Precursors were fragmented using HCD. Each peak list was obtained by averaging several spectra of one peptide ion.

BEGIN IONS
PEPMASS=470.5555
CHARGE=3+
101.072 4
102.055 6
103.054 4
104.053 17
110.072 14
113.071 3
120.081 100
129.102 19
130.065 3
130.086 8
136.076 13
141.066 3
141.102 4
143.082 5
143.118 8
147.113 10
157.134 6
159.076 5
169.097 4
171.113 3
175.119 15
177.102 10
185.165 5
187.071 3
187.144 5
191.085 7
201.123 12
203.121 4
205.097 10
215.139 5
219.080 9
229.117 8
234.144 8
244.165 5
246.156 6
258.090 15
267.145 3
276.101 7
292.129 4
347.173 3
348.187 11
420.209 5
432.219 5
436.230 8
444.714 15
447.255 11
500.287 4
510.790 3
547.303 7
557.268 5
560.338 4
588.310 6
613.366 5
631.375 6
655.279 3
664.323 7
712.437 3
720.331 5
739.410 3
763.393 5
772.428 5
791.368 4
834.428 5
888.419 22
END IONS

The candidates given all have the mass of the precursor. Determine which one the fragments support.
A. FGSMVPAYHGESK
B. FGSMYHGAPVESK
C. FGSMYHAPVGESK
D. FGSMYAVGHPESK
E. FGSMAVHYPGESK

Option A, FGSMVPAYHGESK. Tally of matched b and y ions: 10 for A, 4 for B, 5 for C, 4 for D and 5 for E.

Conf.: high, 99%
Fragment matches:
147.11  y1 +K
234.14  y2 +S
420.21  y4 +GE
557.27  y5 +H
720.33  y6 +Y
791.37  y7 +A
888.42  y8 +P
444.71  y8^2
205.10  b2 +FG
292.13  b3 +S
129.10  y1-H2O
130.09  y1-NH3
177.10  a2
141.10  internal PA-CO
159.08  internal GE-CO
169.10  internal PA
187.07  internal GE
191.09  internal SM-CO
219.08  internal SM
258.09  internal GSM-H2O
276.10  internal GSM
655.28  internal PAYHGE
102.06  imm E
104.05  imm M
110.07  imm H
120.08  imm F
136.08  imm Y